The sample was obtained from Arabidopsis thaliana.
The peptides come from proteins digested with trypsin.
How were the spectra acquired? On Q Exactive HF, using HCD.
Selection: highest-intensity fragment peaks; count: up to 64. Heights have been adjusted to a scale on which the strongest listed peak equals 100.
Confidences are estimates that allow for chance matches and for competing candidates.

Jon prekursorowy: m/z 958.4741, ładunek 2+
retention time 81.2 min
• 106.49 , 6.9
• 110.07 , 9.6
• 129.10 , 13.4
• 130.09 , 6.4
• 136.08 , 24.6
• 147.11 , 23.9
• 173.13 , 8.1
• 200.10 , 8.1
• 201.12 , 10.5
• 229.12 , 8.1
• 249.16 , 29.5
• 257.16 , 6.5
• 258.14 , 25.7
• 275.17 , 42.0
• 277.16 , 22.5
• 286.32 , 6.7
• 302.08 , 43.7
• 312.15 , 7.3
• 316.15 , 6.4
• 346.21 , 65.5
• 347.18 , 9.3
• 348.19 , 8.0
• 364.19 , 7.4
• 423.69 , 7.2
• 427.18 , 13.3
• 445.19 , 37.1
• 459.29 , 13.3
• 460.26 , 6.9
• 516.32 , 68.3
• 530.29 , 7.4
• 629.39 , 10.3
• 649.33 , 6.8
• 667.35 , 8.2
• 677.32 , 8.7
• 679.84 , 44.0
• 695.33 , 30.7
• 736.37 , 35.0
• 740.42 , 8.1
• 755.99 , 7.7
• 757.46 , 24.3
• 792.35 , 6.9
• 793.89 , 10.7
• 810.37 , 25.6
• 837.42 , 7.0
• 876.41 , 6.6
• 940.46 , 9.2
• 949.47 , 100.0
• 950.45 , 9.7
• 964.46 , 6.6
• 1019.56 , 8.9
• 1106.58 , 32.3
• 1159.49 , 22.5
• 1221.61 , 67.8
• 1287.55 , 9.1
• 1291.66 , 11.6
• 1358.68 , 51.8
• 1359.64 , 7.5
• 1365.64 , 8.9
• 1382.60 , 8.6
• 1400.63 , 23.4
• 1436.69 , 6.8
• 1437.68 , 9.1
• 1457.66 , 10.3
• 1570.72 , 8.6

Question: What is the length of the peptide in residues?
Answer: A total of 17 residues.

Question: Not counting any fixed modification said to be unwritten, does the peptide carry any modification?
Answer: No modification to report.

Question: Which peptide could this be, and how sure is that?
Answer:
1) ESIDLHDSFDQIGLAQK - high

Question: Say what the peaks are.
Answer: 110.07: imm H; 129.10: y1-H2O; 130.09: y1-NH3; 147.11: y1; 173.13: int(SI-CO); 200.10: int(AQ); 201.12: int(SI); 229.12: int(ID); 257.16: y2-H2O; 258.14: y2-NH3; 275.17: y2; 312.15: b3-H2O; 316.15: int(SID); 346.21: y3; 427.18: b4-H2O; 445.19: b4; 459.29: y4; 516.32: y5; 629.39: y6; 677.32: b6-H2O; 679.84: y12++; 695.33: b6; 736.37: y13++; 740.42: y7-NH3; 757.46: y7; 792.35: b7-H2O; 793.89: y14++; 810.37: b7; 876.41: b16-H2O++; 949.47: precursor-H2O++; 1019.56: y9; 1106.58: y10; 1159.49: b10; 1221.61: y11; 1287.55: b11; 1358.68: y12; 1382.60: b12-H2O; 1400.63: b12; 1457.66: b13; 1570.72: b14